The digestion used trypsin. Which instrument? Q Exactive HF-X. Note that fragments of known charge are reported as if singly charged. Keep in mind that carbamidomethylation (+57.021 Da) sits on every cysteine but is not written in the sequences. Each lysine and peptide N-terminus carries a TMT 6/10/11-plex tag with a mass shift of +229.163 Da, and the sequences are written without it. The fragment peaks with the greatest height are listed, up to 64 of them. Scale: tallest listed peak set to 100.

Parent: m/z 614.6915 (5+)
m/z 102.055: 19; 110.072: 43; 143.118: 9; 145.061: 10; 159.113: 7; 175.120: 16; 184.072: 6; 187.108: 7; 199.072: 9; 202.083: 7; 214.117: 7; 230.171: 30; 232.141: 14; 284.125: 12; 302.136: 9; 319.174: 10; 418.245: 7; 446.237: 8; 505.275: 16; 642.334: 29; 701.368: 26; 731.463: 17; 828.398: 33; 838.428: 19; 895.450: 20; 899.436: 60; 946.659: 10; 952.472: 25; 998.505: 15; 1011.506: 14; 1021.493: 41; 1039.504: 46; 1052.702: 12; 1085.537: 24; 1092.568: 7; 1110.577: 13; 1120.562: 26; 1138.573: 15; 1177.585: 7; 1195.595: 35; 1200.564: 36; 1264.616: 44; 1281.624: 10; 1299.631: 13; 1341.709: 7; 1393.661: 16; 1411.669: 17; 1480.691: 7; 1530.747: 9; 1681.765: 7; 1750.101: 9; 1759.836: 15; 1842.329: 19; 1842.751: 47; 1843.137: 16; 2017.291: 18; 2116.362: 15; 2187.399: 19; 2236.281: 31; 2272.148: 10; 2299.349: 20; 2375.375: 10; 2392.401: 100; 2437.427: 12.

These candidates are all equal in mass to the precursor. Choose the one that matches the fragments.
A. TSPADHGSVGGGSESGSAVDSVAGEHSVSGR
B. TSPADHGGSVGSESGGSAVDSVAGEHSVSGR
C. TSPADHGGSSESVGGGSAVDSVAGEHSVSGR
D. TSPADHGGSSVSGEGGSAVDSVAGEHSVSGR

Result: B, TSPADHGGSVGSESGGSAVDSVAGEHSVSGR.

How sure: 99%
Peaks accounted for:
175.120  y1
232.141  y2
319.174  y3
505.275  y5
642.334  y6
828.398  y8
899.436  y9
998.505  y10
1085.537  y11
1200.564  y12
1299.631  y13
701.368  b5
838.428  b6
895.450  b7
952.472  b8
1039.504  b9
1138.573  b10
1195.595  b11
1411.669  b13
1281.624  y13-H2O
1021.493  b9-H2O
1120.562  b10-H2O
1177.585  b11-H2O
1264.616  b12-H2O
1393.661  b13-H2O
1480.691  b14-H2O
1681.765  b17-H2O
1011.506  a9
1110.577  a10
145.061  internal-GS
159.113  internal-SV-CO
184.072  internal-GGS-H2O
187.108  internal-SV
202.083  internal-GGS
284.125  internal-PAD
302.136  internal-VDS
102.055  imm E
110.072  imm H
230.171  intact tag